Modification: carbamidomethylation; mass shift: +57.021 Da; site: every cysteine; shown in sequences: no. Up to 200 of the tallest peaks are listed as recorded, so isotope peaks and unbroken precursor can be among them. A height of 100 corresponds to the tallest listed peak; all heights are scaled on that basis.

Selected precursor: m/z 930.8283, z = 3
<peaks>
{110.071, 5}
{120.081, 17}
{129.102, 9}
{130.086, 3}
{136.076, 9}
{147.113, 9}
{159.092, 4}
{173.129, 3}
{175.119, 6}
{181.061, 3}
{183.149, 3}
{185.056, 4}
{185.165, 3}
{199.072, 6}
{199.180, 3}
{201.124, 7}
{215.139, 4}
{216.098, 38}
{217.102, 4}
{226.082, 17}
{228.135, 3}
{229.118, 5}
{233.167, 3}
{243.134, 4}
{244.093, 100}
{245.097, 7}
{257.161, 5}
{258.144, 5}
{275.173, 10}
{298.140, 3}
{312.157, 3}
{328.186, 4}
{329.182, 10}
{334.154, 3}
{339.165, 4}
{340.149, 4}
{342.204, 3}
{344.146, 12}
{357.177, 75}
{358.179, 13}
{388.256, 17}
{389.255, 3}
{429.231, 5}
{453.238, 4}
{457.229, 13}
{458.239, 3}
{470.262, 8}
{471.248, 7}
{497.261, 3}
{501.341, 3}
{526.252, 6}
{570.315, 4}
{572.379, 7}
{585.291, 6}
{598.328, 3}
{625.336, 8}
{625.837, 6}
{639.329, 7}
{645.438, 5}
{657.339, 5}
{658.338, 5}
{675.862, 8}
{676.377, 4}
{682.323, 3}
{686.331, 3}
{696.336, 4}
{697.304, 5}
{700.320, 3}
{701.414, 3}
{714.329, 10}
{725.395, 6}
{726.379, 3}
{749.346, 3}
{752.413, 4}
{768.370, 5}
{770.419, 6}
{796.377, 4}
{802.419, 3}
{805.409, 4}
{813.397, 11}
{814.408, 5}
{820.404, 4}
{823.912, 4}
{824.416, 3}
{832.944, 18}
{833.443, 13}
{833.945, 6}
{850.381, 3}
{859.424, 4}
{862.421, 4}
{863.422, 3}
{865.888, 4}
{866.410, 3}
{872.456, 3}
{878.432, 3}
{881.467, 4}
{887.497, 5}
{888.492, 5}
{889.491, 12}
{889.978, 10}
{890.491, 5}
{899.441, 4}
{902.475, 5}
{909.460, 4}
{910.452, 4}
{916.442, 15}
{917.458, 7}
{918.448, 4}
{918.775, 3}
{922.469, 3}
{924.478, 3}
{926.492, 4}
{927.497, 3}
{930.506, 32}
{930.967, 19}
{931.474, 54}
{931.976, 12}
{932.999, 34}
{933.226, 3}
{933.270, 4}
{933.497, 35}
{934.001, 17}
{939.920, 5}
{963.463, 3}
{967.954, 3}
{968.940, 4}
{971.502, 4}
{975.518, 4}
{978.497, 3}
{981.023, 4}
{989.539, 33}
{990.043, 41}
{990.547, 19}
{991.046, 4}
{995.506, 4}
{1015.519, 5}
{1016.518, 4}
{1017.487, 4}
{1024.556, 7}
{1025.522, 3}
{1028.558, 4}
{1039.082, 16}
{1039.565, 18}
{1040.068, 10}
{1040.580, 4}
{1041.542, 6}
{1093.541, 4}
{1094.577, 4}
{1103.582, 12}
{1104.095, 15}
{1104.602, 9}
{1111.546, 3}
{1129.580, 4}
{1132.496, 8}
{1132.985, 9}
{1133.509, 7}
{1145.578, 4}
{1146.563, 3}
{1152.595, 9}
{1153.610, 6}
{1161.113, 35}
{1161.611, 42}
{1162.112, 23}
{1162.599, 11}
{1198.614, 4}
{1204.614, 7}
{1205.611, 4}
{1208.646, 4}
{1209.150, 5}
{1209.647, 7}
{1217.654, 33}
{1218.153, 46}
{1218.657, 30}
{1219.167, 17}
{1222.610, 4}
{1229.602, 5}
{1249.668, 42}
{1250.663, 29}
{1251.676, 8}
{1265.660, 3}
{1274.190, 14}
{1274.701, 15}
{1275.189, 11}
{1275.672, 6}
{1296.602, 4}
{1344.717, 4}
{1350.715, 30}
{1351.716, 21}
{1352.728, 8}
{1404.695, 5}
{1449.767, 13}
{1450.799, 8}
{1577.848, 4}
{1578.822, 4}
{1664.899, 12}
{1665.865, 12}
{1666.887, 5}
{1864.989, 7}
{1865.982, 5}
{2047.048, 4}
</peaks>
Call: NEILDEVISLSQVTPQHWEAILQK
Reliability: near certain, 99%
Modifications: none
Theoretical neutral mass: 2789.4600 Da
Mass error: +1.1 ppm
Matched intensity: 65%
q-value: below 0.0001
Neutral mass: 2789.463 Da
Marked peaks: 147.113 = y1 +K, 275.173 = y2 +Q, 388.256 = y3 +L, 501.341 = y4 +I, 572.379 = y5 +A, 701.414 = y6 +E, 887.497 = y7 +W, 1024.556 = y8 +H, 1249.668 = y10 +PQ, 625.336 = y10^2, 1350.715 = y11 +T, 675.862 = y11^2, 1449.767 = y12 +V, 725.395 = y12^2, 1577.848 = y13 +Q, 1664.899 = y14 +S, 832.944 = y14^2, 889.491 = y15^2 +L, 1864.989 = y16 +S, 932.999 = y16^2, 989.539 = y17^2 +I, 1039.082 = y18^2 +V, 1103.582 = y19^2 +E, 1161.113 = y20^2 +D, 1217.654 = y21^2 +L, 1274.190 = y22^2 +I, 244.093 = b2 +NE, 357.177 = b3 +I, 470.262 = b4 +L, 585.291 = b5 +D, 714.329 = b6 +E, 813.397 = b7 +V, 926.492 = b8 +I, 1145.578 = b20^2, 129.102 = y1-H2O, 130.086 = y1-NH3, 257.161 = y2-H2O, 258.144 = y2-NH3, 342.204 = y6-H2O^2, 924.478 = y16-NH3^2, 981.023 = y17-NH3^2, 1094.577 = y19-H2O^2, 1208.646 = y21-H2O^2, 226.082 = b2-H2O, 339.165 = b3-H2O, 340.149 = b3-NH3, 453.238 = b4-NH3, 697.304 = b6-NH3, 796.377 = b7-NH3, 909.460 = b8-NH3, 995.506 = b9-H2O, 216.098 = a2, 329.182 = a3, 686.331 = a6, 173.129 = internal-IS-CO, 201.124 = internal-IS, 215.139 = internal-EI-CO, 228.135 = internal-QV, 229.118 = internal-LD, 243.134 = internal-EI, 344.146 = internal-DEV, 429.231 = internal-EVIS, 457.229 = internal-LDEV, 471.248 = internal-EILD, 110.071 = immonium H, 159.092 = immonium W, 217.102 = a2+i, 245.097 = b2+i, 358.179 = b3+i, 625.837 = y10^2+i, 833.443 = y14^2+i, 833.945 = y14^2+2i, 927.497 = b8+i, 933.497 = y16^2+i, 934.001 = y16^2+2i, 990.043 = y17^2+i, 990.547 = y17^2+2i, 991.046 = y17^2+3i, 1161.611 = y20^2+i, 1162.112 = y20^2+2i, 1209.150 = y21-H2O^2+i, 1209.647 = y21-H2O^2+2i, 1218.153 = y21^2+i, 1218.657 = y21^2+2i, 1219.167 = y21^2+3i, 1250.663 = y10+i, 1251.676 = y10+2i, 1274.701 = y22^2+i, 1351.716 = y11+i, 1352.728 = y11+2i, 1865.982 = y16+i

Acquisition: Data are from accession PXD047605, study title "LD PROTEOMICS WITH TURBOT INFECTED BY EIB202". The biological material was derived from Scophthalmus maximus. Sample details: material: liver lipid droplets; time: 48 hours post-injection; treatment: PBS injection (control). The protein sample was treated with trypsin for digestion. For these measurements the instrument was Q Exactive HF and fragmentation was done by HCD.